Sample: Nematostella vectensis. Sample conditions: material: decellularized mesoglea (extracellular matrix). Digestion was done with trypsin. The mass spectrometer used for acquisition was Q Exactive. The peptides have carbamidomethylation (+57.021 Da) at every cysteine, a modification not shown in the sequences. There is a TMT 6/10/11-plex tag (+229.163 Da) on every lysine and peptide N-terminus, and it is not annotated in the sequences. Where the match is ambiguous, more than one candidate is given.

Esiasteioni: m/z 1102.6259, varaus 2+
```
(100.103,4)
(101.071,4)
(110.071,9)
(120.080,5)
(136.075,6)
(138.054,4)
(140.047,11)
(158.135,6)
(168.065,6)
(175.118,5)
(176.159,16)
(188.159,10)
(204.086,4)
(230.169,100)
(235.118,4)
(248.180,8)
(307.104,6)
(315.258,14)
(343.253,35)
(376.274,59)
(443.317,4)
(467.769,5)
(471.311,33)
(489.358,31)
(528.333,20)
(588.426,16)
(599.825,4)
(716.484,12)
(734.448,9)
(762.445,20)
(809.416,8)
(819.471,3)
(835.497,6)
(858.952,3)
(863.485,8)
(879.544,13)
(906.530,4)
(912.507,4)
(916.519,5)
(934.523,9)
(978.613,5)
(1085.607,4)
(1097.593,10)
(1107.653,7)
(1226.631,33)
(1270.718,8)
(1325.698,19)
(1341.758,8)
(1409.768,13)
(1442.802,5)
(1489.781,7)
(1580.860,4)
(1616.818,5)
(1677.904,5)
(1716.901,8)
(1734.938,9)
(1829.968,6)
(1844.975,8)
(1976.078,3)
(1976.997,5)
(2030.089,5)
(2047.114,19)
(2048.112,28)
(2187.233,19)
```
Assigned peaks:
376.274 y1 +K
489.358 y2 +L
588.426 y3 +V
716.484 y4 +Q
879.544 y5 +Y
978.613 y6 +V
1107.653 y7 +E
1270.718 y8 +Y
1341.758 y9 +A
1442.802 y10 +T
343.253 b1 +L
471.311 b2 +Q
528.333 b3 +G
762.445 b5 +PH
863.485 b6 +T
934.523 b7 +A
467.769 b7 2+
1097.593 b8 +Y
1226.631 b9 +E
1325.698 b10 +V
1616.818 b12 +YQ
1716.901 y13-NH3
858.952 y13-NH3 2+
1844.975 y14-NH3
916.519 b7-H2O
315.258 a1
443.317 a2
734.448 a5
835.497 a6
906.530 a7
235.118 int. PH
101.071 Q immonium
110.071 H immonium
136.075 Y immonium
230.169 tag ion
First choice: LQGPHTAYEVYQVLK (high, 99%)
PTMs: only the fixed ones
Chemical formula: C97[13C]8H164N22[15N]2O27
Error: -1.6 ppm
Explained intensity: 70%
From protein: Glycerol-3-phosphate dehydrogenase [NAD(+)] (NEMVEDRAFT_v1g211642, A7SFV6)
Protein's organism: Nematostella vectensis
Observed mass: 2203.237 Da
Residues whose order the peaks leave open: P4-H5